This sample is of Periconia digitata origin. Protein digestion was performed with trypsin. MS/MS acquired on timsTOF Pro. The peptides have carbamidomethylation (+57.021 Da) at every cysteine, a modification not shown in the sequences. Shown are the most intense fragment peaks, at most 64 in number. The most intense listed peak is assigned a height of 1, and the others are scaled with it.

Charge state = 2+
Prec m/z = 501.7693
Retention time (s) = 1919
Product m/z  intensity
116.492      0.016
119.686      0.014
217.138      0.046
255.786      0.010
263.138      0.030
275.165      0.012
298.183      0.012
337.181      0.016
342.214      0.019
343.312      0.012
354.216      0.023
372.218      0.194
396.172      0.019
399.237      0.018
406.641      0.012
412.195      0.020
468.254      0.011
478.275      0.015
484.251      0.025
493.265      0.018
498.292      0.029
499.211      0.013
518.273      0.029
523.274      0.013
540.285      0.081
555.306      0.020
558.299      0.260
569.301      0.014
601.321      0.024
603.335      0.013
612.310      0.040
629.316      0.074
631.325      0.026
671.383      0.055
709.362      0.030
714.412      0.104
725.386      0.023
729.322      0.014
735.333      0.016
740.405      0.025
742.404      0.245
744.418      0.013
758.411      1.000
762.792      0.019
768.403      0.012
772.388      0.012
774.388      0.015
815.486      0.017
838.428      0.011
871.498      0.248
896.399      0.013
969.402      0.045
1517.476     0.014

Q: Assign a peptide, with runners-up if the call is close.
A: MISLWPAGK
Confidence: confident
Lower-ranked matches: none close

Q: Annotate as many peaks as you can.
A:
217.138,a2
275.165,y3
372.218,y4
412.195,int. WPAG
468.254,int. LWPA
484.251,int. SLWP
493.265,precursor-NH3 2+
558.299,y5
631.325,b5
671.383,y6
740.405,y7-H2O
758.411,y7
838.428,b8-H2O
871.498,y8

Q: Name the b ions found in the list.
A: b5.

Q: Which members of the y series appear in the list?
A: y3, y4, y5, y6, y7 and y8.

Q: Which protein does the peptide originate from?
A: GH16 domain-containing protein (PDIGIT_LOCUS7743, A0A9W4UG19), residues 252 to 260.

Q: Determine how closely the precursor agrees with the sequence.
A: Calc. m/z 501.7757, error -12.7 ppm.